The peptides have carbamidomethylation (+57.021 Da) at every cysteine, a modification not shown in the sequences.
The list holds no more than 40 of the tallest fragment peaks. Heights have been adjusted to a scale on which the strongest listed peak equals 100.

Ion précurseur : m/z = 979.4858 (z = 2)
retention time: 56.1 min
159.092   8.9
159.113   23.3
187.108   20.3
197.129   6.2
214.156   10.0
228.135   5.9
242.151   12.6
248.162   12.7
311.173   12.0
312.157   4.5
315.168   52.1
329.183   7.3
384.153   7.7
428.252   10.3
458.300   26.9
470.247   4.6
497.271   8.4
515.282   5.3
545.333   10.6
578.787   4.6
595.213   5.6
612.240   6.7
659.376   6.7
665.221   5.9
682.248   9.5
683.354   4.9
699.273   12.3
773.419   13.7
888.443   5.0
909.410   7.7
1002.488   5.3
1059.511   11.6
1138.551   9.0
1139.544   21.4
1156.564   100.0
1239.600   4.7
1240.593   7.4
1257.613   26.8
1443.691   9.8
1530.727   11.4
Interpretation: SVQLSWTPGNDNNSPITK
Probability correct: 99%
Formula: C84H132N24O30 | Precursor error: +1.5 ppm | Explained intensity: 90% | Protein: Neuronal cell adhesion molecule (NRCAM, A0A6J2BBU1) | Observed mass: 1956.957 Da
Annotated peaks: [(159.092, "Imm-W"), (159.113, "a2"), (187.108, "b2"), (214.156, "int. QL-28"), (228.135, "int. VQ"), (242.151, "int. QL"), (248.162, "y2"), (311.173, "int. QLS-18"), (315.168, "b3"), (329.183, "int. QLS"), (384.153, "int. PGND"), (428.252, "b4"), (458.300, "y4"), (497.271, "b5-18"), (515.282, "b5"), (545.333, "y5"), (578.787, "y11(2+)"), (612.240, "int. PGNDNN"), (659.376, "y6"), (683.354, "b6-18"), (773.419, "y7"), (888.443, "y8"), (1002.488, "y9"), (1059.511, "y10"), (1138.551, "y11-18"), (1139.544, "y11-17"), (1156.564, "y11"), (1239.600, "y12-18"), (1240.593, "y12-17"), (1257.613, "y12"), (1443.691, "y13"), (1530.727, "y14")]

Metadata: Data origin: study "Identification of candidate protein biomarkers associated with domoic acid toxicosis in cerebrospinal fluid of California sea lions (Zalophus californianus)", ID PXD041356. Biological source: Zalophus californianus. Sample details: material: cerebrospinal fluid; setting: stranded animals in rehabilitation, collected post-mortem. Digestion was done with trypsin. For these measurements the instrument was Orbitrap Fusion Lumos.